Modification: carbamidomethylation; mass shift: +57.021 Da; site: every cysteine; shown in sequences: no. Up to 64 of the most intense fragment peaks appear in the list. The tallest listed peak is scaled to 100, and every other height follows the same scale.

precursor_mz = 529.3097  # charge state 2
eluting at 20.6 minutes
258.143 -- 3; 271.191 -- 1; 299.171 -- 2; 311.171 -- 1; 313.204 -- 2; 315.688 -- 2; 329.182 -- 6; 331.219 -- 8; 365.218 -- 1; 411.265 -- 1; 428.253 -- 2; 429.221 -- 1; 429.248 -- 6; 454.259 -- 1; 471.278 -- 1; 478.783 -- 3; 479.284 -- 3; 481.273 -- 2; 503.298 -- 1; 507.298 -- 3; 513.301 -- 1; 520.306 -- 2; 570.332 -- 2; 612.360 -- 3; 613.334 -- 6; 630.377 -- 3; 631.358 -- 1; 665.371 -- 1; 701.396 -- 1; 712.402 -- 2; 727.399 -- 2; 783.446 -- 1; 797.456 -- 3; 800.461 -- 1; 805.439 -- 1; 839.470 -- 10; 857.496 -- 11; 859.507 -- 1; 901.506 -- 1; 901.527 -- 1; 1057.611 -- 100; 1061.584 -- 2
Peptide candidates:
1. TVGAVALDRR	0.99
Modified residues: none
Elemental formula: C44H80N16O14
Precursor mass error: +0.8 ppm
Backbone bonds with an ion: 7 of 9
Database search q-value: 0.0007
Protein's organism: Caulobacter vibrioides
Neutral mass: 1056.605 Da
Specificity: one end was not made by the enzyme
Annotation:
m/z 258.143: b3
m/z 299.171: int GAVA
m/z 311.171: b4-H2O
m/z 315.688: y5 2+
m/z 329.182: b4
m/z 331.219: y2
m/z 365.218: y6 2+
m/z 428.253: b5
m/z 429.221: y3-NH3
m/z 429.248: y8 2+
m/z 478.783: y9 2+
m/z 479.284: y9 2+ 13C
m/z 481.273: b6-H2O
m/z 520.306: parent-H2O 2+
m/z 612.360: b7
m/z 613.334: y5-NH3
m/z 630.377: y5
m/z 712.402: y6-NH3
m/z 727.399: b8
m/z 783.446: y7-NH3
m/z 800.461: y7
m/z 839.470: y8-H2O
m/z 857.496: y8
m/z 1057.611: parent

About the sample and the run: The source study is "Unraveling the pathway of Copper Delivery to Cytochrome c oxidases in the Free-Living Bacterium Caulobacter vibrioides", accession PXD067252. Sample from Caulobacter vibrioides NA1000. Conditions of this sample: strain: NA1000; material: whole cells. Proteins were cut into peptides with trypsin. Instrument: timsTOF Pro.